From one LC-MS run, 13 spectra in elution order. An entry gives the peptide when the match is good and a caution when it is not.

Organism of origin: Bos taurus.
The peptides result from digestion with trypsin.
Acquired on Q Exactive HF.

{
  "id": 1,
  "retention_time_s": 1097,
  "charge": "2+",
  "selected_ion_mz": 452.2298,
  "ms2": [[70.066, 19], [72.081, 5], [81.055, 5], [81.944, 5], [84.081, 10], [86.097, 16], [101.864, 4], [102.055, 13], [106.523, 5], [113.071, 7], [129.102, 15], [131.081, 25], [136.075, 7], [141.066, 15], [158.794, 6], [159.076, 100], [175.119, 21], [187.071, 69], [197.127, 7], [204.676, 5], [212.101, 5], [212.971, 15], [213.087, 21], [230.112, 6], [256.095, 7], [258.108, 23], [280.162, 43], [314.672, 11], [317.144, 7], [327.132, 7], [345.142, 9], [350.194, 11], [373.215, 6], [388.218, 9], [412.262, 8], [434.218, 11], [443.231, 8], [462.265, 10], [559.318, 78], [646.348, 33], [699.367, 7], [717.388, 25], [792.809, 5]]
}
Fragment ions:
  175.119 y(1) +R
  462.265 y(4) +TSV
  559.318 y(5) +P
  280.162 y(5)++
  646.348 y(6) +S
  717.388 y(7) +A
  187.071 b(2) +N[Deamidated]A
  258.108 b(3) +A
  345.142 b(4) +S
  314.672 y(6)-H2O++
  699.367 y(7)-H2O
  350.194 y(7)-H2O++
  327.132 b(4)-H2O
  159.076 a(2)
  230.112 a(3)
  317.144 a(4)
  443.231 prec-H2O++
  70.066 imm(P)
  72.081 imm(V)
Top hit: N[Deamidated]AASPTSVR [secure]
Modified residues: deamidation on N1
Precursor error: -0.8 ppm
Share of listed intensity explained: 68%

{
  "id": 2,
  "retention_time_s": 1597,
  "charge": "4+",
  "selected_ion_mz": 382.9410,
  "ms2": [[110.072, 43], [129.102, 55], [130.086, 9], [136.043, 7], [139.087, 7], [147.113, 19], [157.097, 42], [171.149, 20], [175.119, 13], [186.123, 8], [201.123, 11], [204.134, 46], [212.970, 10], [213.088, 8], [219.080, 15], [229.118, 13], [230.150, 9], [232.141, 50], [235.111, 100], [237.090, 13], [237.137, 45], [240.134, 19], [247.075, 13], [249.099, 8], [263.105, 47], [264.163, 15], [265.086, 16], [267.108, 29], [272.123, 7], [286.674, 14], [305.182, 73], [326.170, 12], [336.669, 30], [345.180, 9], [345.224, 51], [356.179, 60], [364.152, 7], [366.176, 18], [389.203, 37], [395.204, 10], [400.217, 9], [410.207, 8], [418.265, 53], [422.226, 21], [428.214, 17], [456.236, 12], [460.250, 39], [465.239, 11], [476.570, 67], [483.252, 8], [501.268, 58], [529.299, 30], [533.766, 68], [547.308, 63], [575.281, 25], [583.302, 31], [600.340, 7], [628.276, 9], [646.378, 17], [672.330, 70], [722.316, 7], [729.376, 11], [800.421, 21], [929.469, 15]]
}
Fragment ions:
  175.119 y(1) +R
  232.141 y(2) +G
  345.224 y(3) +L
  460.250 y(4) +D
  575.281 y(5) +D
  672.330 y(6) +P
  336.669 y(6)++
  800.421 y(7) +K
  929.469 y(8) +E
  465.239 y(8)++
  533.766 y(9)++ +H
  356.179 y(9)+++
  583.302 y(10)++ +V
  389.203 y(10)+++
  422.226 y(11)+++ +V
  476.570 y(12)+++ +M[Dioxidation]
  265.086 b(2) +TM[Dioxidation]
  364.152 b(3) +V
  456.236 y(8)-H2O++
  247.075 b(2)-H2O
  237.090 a(2)
  201.123 internal DL-CO
  213.088 internal PD
  229.118 internal DL
  235.111 internal M[Dioxidation]V-CO
  249.099 internal HE-H2O
  263.105 internal M[Dioxidation]V
  267.108 internal HE
  366.176 internal VHE
  395.204 internal HEK
  110.072 imm(H)
Top hit: TM[Dioxidation]VVHEKPDDLGR [probable]
Modified residues: dioxidation on M2
Precursor error: -0.2 ppm
Share of listed intensity explained: 56%

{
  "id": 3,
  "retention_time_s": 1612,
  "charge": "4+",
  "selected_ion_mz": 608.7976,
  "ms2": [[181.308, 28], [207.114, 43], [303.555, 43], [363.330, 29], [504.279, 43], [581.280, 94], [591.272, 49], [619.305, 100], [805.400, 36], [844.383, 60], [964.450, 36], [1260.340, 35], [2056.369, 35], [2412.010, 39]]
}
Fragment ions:
  504.279 y(4)
  619.305 y(5) +D
  805.400 y(7) +SV
  964.450 b(20)++
Top hit: SKGAATGQQEPDKEAGASVDEVTR as its M+1 isotope [uncertain]

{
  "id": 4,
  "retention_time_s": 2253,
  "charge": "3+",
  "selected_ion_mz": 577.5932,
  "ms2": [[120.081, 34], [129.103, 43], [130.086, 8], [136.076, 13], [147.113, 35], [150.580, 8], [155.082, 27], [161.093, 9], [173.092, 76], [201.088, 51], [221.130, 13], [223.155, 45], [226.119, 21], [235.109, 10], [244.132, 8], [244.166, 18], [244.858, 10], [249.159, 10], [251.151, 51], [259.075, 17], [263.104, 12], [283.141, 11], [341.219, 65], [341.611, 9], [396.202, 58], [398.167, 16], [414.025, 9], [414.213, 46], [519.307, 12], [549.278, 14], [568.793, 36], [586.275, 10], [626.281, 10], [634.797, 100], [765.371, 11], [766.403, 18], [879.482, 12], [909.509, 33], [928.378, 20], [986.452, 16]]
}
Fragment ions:
  147.113 y(1) +K
  244.166 y(2) +P
  341.219 y(3) +P
  986.452 y(8)
  586.275 y(10)++ +GQ
  634.797 y(11)++ +P
  201.088 b(2) +AE
  129.103 y(1)-H2O
  130.086 y(1)-NH3
  626.281 y(11)-NH3++
  173.092 a(2)
  155.082 internal PG
  235.109 internal FD-CO
  263.104 internal FD
  283.141 internal PGQ
  398.167 internal DPGQ
  120.081 imm(F)
  136.076 imm(Y)
Top hit: AEFDPGQDTYQ[Deamidated]HPPK [probable]
Modified residues: deamidation on Q11
Precursor error: -0.4 ppm
Share of listed intensity explained: 54%

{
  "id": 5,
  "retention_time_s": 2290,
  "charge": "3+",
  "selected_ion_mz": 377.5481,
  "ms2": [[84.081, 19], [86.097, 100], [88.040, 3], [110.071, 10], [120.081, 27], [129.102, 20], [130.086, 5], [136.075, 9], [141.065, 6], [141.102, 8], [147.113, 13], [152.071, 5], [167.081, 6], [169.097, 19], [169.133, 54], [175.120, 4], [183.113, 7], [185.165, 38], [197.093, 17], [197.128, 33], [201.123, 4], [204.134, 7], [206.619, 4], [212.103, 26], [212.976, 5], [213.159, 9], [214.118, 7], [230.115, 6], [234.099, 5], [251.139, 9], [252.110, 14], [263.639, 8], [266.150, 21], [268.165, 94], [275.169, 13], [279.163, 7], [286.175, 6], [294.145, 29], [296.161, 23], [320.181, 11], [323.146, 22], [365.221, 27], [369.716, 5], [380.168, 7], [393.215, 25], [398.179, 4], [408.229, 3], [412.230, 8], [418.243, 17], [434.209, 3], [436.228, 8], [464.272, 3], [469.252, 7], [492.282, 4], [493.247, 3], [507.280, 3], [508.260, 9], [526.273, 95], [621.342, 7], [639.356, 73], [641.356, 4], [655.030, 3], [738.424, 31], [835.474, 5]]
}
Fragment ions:
  147.113 y(1) +K
  204.134 y(2) +G
  275.169 y(3) +A
  412.230 y(4) +H
  206.619 y(4)++
  469.252 y(5) +G
  526.273 y(6) +G
  263.639 y(6)++
  639.356 y(7) +I
  320.181 y(7)++
  738.424 y(8) +V
  369.716 y(8)++
  835.474 y(9) +P
  418.243 y(9)++
  279.163 y(9)+++
  197.093 b(2) +VN[Ammonia-loss]
  296.161 b(3) +V
  393.215 b(4) +P
  492.282 b(5) +V
  129.102 y(1)-H2O
  130.086 y(1)-NH3
  169.097 a(2)
  268.165 a(3)
  365.221 a(4)
  169.133 internal VP-CO
  185.165 internal VI-CO
  197.128 internal VP
  213.159 internal VI
  252.110 internal GGH
  294.145 internal N[Ammonia-loss]VP
  323.146 internal GGHA
  84.081 imm(K-NH3)
  86.097 imm(L/I)
  110.071 imm(H)
Top hit: VN[Ammonia-loss]VPVIGGHAGK [favoured]

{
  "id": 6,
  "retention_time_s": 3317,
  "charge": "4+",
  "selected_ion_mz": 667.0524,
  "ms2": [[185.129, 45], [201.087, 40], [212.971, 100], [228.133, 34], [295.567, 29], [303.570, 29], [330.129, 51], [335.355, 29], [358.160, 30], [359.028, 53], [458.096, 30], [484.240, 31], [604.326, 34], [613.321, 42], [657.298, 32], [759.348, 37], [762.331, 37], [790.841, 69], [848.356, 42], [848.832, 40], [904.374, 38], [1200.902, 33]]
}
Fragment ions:
  604.326 y(5)
  762.331 y(13)++
  790.841 y(14)++ +G
  848.356 y(15)++ +D
  185.129 b(2) +AL
  613.321 b(6)
  330.129 internal AEE
  358.160 internal EEV
Top hit: ALAEEVEVQDGPNEDGEMFM[Oxidation]RPGK as its M+1 isotope [uncertain] or ALAEEVEVQDGPNEDGEMFMRP[Oxidation]GK as its M+1 isotope [outside chance] or ALAEEVEVQDGPNEDGEM[Oxidation]FMRPGK as its M+1 isotope [outside chance]
These differ only in where the modification sits.

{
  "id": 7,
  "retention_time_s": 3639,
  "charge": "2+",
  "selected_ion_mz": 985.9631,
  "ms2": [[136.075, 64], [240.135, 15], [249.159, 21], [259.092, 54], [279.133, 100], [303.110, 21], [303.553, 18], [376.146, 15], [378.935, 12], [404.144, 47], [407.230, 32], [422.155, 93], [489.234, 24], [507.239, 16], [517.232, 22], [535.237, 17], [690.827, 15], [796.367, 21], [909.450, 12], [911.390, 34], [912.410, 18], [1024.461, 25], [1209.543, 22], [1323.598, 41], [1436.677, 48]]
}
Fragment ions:
  279.133 y(2) +PY
  407.230 y(3) +K
  796.367 y(6) +SC[Propionamide]Q
  911.390 y(7) +D
  1024.461 y(8) +I
  1209.543 y(10) +NA
  1323.598 y(11) +N
  1436.677 y(12) +L
  259.092 b(2) +EE
  422.155 b(3) +Y
  535.237 b(4) +I
  404.144 b(3)-H2O
  517.232 b(4)-H2O
  303.110 internal C[Propionamide]Q
  136.075 imm(Y)
Top hit: EEYILNNAIDSC[Propionamide]QKPY [secure]
Modified residues: propionamide on C12
Precursor error: +1.3 ppm
Share of listed intensity explained: 79%

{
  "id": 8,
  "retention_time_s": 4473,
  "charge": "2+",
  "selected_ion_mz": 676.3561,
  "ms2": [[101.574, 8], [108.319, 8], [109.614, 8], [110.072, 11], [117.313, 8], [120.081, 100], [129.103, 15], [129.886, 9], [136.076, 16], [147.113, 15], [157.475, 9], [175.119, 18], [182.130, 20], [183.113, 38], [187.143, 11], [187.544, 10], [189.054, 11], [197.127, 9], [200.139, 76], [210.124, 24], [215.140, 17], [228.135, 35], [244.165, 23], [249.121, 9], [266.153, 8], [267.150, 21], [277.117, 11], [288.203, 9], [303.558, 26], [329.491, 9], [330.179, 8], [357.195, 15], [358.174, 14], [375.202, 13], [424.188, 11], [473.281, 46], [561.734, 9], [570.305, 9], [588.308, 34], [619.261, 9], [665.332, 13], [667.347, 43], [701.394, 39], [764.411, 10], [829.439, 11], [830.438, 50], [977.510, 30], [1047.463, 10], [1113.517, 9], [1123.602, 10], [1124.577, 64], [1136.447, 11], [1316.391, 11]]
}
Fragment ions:
  175.119 y(1) +R
  288.203 y(2) +L
  473.281 y(4) +GQ
  588.308 y(5) +N[Deamidated]
  701.394 y(6) +L
  830.438 y(7) +E
  977.510 y(8) +F
  1124.577 y(9) +F
  228.135 b(2) +QV
  375.202 b(3) +F
  210.124 b(2)-H2O
  357.195 b(3)-H2O
  358.174 b(3)-NH3
  200.139 a(2)
  667.347 prec-H2O++
  277.117 internal FE
  424.188 internal FFE
  120.081 imm(F)
Top hit: QVFFELN[Deamidated]GQLR [secure]
Modified residues: deamidation on N7
Precursor error: +3.3 ppm
Share of listed intensity explained: 59%

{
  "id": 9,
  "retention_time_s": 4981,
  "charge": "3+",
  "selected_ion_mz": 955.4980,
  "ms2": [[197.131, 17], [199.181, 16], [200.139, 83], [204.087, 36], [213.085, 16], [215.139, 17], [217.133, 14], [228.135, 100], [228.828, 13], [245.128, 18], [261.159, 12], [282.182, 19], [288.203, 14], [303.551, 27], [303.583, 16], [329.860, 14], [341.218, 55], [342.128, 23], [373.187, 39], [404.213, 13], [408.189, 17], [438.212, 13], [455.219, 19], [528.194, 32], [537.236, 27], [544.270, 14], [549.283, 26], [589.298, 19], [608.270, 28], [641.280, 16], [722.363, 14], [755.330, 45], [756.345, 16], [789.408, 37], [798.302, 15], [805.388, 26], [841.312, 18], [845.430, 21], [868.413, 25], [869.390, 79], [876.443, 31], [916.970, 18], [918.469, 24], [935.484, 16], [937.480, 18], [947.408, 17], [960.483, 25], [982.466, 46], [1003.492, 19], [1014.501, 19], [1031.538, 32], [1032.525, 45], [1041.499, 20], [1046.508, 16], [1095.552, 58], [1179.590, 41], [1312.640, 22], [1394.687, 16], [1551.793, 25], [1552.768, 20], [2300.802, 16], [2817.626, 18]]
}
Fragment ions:
  404.213 y(3) +QEK
  589.298 y(5) +GQ
  789.408 y(7) +SL
  876.443 y(8) +S
  1032.525 y(10) +GV
  1179.590 y(11) +F
  1551.793 y(14) +PFQ
  916.970 y(17)++ +PLA
  960.483 b(10)
  845.430 b(9)-H2O
  1014.501 b(11)-NH3
Top hit: FGLSSGLSNPAPLAPFQFGVSSLGQQEK as its M+1 isotope [probable]
Modified residues: none
Share of listed intensity explained: 18%

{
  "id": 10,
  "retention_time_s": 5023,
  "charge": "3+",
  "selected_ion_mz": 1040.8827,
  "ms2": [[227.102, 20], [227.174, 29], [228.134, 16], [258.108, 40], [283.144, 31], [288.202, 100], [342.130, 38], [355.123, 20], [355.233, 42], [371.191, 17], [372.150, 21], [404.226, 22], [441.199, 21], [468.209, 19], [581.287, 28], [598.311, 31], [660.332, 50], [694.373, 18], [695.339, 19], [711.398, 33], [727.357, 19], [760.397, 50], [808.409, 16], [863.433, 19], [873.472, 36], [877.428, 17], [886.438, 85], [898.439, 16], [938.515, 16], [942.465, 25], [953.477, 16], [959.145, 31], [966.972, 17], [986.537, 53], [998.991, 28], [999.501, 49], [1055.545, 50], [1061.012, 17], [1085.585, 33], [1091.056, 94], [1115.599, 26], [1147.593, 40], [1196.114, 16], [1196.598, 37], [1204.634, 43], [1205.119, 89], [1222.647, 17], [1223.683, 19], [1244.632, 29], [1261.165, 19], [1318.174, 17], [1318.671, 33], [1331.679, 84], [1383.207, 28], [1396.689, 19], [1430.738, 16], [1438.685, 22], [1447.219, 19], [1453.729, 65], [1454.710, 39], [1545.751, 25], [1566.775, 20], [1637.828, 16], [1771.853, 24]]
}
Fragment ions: none made
Top hit: not identified

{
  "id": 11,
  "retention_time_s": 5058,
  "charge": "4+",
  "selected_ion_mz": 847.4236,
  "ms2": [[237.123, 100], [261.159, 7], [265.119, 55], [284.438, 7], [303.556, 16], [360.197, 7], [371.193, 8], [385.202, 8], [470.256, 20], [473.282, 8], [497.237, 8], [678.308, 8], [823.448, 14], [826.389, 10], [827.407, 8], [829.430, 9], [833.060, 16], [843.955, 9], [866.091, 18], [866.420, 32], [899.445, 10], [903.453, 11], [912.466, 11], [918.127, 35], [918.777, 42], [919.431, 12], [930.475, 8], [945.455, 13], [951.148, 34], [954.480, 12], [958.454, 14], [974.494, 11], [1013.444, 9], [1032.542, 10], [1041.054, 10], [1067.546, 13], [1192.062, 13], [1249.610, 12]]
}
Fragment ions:
  360.197 y(3) +GQR
  473.282 y(4) +L
  823.448 y(7) +NHV
  954.480 y(8) +M
  912.466 y(16)++
  1041.054 y(18)++ +EK
  833.060 y(22)+++
  866.091 y(23)+++ +V
  918.127 y(25)+++ +GV
  951.148 y(26)+++ +V
  903.453 y(16)-H2O++
  1032.542 y(18)-NH3++
  371.193 internal GVVD
  866.420 y(23)+++ iso1
Top hit: GGRTYVGVVDGEDEKASPQLMEIMNHVLGQR as its M+1 isotope [probable]
Modified residues: none
Share of listed intensity explained: 35%

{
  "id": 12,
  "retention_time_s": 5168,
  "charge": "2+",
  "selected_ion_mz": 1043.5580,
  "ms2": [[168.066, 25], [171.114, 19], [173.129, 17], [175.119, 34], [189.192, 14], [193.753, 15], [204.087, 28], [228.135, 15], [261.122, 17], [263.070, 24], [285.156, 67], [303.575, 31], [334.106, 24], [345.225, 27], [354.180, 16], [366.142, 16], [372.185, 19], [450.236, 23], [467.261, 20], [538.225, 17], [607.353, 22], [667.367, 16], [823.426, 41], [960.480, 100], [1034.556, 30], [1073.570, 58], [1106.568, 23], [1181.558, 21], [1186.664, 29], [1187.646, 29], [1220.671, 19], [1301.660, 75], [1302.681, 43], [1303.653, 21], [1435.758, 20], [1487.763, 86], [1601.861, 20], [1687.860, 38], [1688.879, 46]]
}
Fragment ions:
  175.119 y(1) +R
  345.225 y(3) +GL
  607.353 y(5) +YV
  823.426 y(7) +SE
  960.480 y(8) +H
  1073.570 y(9) +L
  1186.664 y(10) +L
  1301.660 y(11) +D
  1487.763 y(12) +W
  1687.860 y(14) +SL
  171.114 b(2) +GL
  285.156 b(3) +N
  467.261 b(5)-H2O
  1034.556 prec-NH3++
  228.135 internal LN
Top hit: GLNISLWDLLHSEYVGLR as its M+1 isotope [secure]
Modified residues: none
Share of listed intensity explained: 55%

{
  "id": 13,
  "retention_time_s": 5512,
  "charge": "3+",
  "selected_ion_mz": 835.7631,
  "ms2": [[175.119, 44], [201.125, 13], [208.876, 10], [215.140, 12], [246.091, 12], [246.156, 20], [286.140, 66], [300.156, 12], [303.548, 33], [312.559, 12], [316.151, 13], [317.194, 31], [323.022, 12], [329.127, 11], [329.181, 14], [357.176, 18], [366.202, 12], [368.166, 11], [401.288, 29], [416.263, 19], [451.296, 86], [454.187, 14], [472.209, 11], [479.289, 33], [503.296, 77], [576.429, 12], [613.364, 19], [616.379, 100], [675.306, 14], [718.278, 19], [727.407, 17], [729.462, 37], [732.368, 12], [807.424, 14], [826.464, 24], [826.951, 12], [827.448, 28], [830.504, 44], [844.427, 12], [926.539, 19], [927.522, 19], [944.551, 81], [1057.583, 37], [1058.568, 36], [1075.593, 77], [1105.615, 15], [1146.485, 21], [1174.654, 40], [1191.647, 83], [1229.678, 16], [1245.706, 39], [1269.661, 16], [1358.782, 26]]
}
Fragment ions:
  175.119 y(1) +R
  246.156 y(2) +A
  317.194 y(3) +A
  416.263 y(4) +V
  503.296 y(5) +S
  616.379 y(6) +L
  729.462 y(7) +L
  830.504 y(8) +T
  944.551 y(9) +N
  1075.593 y(10) +M
  1174.654 y(11) +V
  1245.706 y(12) +A
  1358.782 y(13) +L
  286.140 b(3) +GDL
  357.176 b(4) +A
  472.209 b(5) +D
  718.278 b(7) +MD
  1146.485 b(11)
  926.539 y(9)-H2O
  927.522 y(9)-NH3
  1057.583 y(10)-H2O
  1058.568 y(10)-NH3
  454.187 b(5)-H2O
  329.181 a(4)
  201.125 internal IS
  215.140 internal TL
  246.091 internal MN
  300.156 internal DLA
  316.151 internal DIS
Top hit: GDLADMDISEVLAVMNTLLSVAAR as its M+1 isotope [secure]
Modified residues: none
Share of listed intensity explained: 64%